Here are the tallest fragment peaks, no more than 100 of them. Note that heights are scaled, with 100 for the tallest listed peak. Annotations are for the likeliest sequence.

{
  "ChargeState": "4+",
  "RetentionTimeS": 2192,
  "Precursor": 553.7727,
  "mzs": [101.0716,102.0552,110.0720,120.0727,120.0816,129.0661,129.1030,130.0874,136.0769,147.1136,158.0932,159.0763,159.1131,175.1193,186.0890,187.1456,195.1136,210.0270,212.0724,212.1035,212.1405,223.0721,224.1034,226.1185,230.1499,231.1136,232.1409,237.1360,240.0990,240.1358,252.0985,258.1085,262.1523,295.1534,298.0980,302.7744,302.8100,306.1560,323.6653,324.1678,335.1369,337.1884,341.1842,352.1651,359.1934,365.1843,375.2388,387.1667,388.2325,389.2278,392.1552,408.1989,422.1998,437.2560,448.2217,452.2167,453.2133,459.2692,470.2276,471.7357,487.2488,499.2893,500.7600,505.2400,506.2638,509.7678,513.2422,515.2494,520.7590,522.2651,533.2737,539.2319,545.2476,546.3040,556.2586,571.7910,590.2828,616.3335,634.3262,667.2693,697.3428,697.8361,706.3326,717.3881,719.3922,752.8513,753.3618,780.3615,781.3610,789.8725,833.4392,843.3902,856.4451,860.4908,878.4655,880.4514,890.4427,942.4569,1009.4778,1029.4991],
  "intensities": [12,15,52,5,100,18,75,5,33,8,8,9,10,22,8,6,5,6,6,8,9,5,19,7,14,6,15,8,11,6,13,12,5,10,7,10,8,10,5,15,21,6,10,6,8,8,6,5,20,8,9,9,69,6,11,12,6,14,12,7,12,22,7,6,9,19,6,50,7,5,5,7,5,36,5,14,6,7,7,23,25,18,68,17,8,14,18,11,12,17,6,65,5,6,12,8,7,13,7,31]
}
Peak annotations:
- 101.0716: immonium Q
- 102.0552: immonium E
- 110.0720: immonium H
- 120.0816: immonium F
- 129.0661: internal AG
- 158.0932: y1-NH3
- 159.0763: internal SA
- 175.1193: y1
- 186.0890: internal GQ
- 212.1405: b2-H2O
- 230.1499: b2
- 232.1409: y2
- 237.1360: internal VH
- 240.0990: internal EQ-H2O
- 252.0985: internal D[Dehydrated]GP
- 258.1085: internal EQ
- 298.0980: internal HC[Carbamidomethyl]
- 306.1560: internal SVH-H2O
- 324.1678: internal SVH
- 341.1842: b3-H2O
- 359.1934: b3
- 365.1843: internal D[Dehydrated]GPI
- 388.2325: y4
- 422.1998: y8²⁺
- 459.2692: y5
- 470.2276: b4-NH3
- 471.7357: y9²⁺
- 487.2488: b4
- 515.2494: y10²⁺
- 533.2737: internal KEQF
- 546.3040: y6
- 556.2586: b15³⁺
- 571.7910: y11²⁺
- 634.3262: b5
- 697.3428: y14²⁺
- 706.3326: y7
- 752.8513: y15-NH3²⁺
- 781.3610: y16-NH3²⁺
- 789.8725: y16²⁺
- 843.3902: y8
- 942.4569: y9
- 1029.4991: y10
Match: TKEQFGQD[Dehydrated]GPISVHC[Carbamidomethyl]SAGVGR
Chance of being right: 85%
Close rivals: none
Mass error: +5.7 ppm; Share of listed intensity explained: 59%; Cleavages seen: 15 of 20; Residues whose order the peaks leave open: T1-K2, G6-Q7, D8-P10, G18-V19

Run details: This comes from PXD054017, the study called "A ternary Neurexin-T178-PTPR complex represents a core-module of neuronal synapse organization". Species listed for the study: Mus musculus and Rattus norvegicus. Proteins were subjected to digestion with trypsin. Fragmentation type: HCD.